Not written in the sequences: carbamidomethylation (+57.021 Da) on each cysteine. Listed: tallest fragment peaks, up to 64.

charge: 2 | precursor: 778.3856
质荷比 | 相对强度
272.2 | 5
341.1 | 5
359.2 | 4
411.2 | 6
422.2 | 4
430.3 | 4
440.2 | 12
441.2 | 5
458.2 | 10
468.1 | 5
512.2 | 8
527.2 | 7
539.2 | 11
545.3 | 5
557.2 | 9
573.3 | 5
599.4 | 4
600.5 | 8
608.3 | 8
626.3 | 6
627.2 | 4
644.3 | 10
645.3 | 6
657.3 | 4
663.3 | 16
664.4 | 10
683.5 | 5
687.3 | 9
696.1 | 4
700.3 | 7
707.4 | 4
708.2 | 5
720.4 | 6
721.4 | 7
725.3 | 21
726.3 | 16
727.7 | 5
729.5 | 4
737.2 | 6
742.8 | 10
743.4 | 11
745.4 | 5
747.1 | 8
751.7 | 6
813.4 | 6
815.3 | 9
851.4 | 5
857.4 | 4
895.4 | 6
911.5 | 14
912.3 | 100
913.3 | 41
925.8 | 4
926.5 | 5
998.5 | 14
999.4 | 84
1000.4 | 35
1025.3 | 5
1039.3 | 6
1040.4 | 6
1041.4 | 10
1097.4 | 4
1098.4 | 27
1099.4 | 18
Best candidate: TAADVVSPGANSVDSR[+10.0083], probability 99%
Modified residues: a heavy SILAC label on R16 | Elemental formula: C56[13C]6H104N16[15N]4O26 | Precursor error: +3.4 ppm | Bonds covered: 8 of 15 | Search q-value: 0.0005 | Source protein: OTU domain-containing protein 4 (OTUD4, Q01804) | Precursor neutral mass: 1554.757 Da
Annotated peaks: y2 (272.2); b4-H2O (341.1); b4 (359.2); a5 (430.3); b5-H2O (440.2); b5 (458.2); y4-H2O (468.1); b6-H2O (539.2); b6 (557.2); y5 (573.3); y12++ (599.4); b7-H2O (626.3); b7 (644.3); y6 (687.3); y8 (815.3); b10-H2O (851.4); y9-NH3 (895.4); y9 (912.3); y9 M+1 (913.3); y10 (999.4); y10 M+1 (1000.4); y11 (1098.4); y11 M+1 (1099.4)

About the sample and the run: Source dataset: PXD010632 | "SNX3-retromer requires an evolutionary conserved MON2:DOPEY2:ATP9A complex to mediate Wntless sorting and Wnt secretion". The sample derives from Homo sapiens. Sample details: strain: RPE-1; material: cell lysate; extract: GFP nanotrap immunoprecipitation; silac channels: GFP (light), GFP-SNX3 (medium), GFP-SNX12 (heavy). Protein cleavage by trypsin. Data were collected with CID fragmentation on LTQ Orbitrap Velos. Fragment masses are of low resolution, good to about 0.5 m/z.